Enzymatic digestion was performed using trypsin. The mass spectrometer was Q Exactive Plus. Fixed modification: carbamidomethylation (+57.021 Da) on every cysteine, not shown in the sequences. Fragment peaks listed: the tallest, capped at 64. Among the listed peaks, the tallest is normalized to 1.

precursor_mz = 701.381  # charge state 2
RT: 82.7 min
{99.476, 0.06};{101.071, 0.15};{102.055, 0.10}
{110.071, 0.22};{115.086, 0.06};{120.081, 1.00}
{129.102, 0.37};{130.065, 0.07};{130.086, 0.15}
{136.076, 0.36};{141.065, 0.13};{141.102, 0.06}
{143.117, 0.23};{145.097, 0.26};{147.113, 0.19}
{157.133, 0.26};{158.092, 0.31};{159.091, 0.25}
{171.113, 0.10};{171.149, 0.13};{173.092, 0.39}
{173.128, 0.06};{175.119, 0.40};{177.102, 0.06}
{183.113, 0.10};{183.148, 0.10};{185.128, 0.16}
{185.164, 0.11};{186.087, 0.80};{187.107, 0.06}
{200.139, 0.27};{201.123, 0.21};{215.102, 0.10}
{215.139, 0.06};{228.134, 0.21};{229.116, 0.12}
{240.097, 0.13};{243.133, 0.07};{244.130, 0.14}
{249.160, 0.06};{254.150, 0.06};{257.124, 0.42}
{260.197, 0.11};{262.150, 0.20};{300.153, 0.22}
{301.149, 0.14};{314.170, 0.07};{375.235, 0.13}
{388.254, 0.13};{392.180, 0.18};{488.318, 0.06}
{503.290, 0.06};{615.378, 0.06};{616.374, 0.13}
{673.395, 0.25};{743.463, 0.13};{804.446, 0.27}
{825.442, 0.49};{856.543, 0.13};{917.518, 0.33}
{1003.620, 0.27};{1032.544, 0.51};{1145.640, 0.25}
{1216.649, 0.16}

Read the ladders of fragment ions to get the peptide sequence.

The neutral mass is 1400.747 Da for the 2+ precursor at m/z 701.381.

y ladder from the C-terminus, baseline water + proton = 19.018:
y1 175.119: +156.101 = R
y2 262.150: +87.031 = S
y3 375.235: +113.085 = L/I
y4 488.318: +113.083 = L/I
y6 673.395: +185.077 = a gap that fits A + N, or G + Q (order open)
y7 804.446: +131.051 = M
y8 917.518: +113.072 = L/I
y9 1032.544: +115.026 = D
y10 1145.640: +113.096 = L/I
Intact peptide (MH+) less the final y ion: 256.11 = maybe Q + Q

Take a proton (1.007) as the start and read the b series from the N-terminus:
b2 186.087: +185.080 = a gap that fits A + N, or G + Q (order open)
b3 257.124: +71.037 = A

From these steps alone: <185.080>ALDLM<185.077>LLSR. I and L are not distinguished.

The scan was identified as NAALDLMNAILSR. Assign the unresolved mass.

185.080 Da is NA, whose residues add up to 185.080.
185.077 Da is NA, whose residues add up to 185.080.
The whole peptide comes to 1400.745 Da, against 1400.747 measured.

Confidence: 99%
Peak assignments:
158.092  a2
175.119  y1
186.087  b2
240.097  b3-NH3
257.124  b3
262.150  y2
300.153  int(ALD)
375.235  y3
488.318  y4
673.395  y6
804.446  y7
917.518  y8
1032.544  y9
1145.640  y10
1216.649  y11